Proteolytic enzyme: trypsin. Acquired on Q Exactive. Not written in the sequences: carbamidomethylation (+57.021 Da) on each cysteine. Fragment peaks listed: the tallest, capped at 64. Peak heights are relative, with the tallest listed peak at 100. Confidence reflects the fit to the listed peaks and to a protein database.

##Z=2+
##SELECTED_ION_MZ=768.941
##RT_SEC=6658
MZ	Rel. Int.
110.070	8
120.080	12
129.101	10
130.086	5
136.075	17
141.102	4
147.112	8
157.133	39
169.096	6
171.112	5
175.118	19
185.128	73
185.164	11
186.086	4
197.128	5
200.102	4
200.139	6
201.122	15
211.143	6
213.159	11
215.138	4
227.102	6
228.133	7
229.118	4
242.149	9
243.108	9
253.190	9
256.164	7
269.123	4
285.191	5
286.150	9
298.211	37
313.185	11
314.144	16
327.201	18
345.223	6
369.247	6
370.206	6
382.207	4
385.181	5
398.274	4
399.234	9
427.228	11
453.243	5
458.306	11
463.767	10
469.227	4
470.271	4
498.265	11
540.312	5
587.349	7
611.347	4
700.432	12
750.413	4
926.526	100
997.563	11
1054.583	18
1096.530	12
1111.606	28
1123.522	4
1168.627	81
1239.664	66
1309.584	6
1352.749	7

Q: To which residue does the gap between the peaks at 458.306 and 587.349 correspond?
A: For a gap of 129.043, the match is glutamate (E), with residue mass 129.043.

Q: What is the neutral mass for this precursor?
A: Using (m/z − 1.00728) × 2, the mass is 1535.867 Da.

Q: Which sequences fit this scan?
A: ALIAGGGAPEIELAVR (99%)

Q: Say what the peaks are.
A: 141.102 -> int AP-CO, 157.133 -> a2, 169.096 -> int AP, 171.112 -> int AV, 175.118 -> y1, 185.128 -> b2, 186.086 -> int AGG, 227.102 -> int PE, 242.149 -> int IAG, 243.108 -> int AGGG, 298.211 -> b3, 345.223 -> y3, 369.247 -> b4, 458.306 -> y4, 463.767 -> y8 2+, 469.227 -> int PEIE, 540.312 -> b7, 587.349 -> y5, 611.347 -> b8, 700.432 -> y6, 926.526 -> y8, 997.563 -> y9, 1054.583 -> y10, 1111.606 -> y11, 1168.627 -> y12, 1239.664 -> y13, 1352.749 -> y14

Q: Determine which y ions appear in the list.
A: y1, y3, y4, y5, y6, y8, y9, y10, y11, y12, y13 and y14.

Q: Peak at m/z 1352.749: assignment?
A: The signal at m/z 1352.749 is annotated y14: the last 14 residues (IAGGGAPEIELAVR), charge 1+.

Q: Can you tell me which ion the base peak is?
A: The ion y8 gives the peak at m/z 926.526; it corresponds to the last 8 residues (PEIELAVR), charge 1+.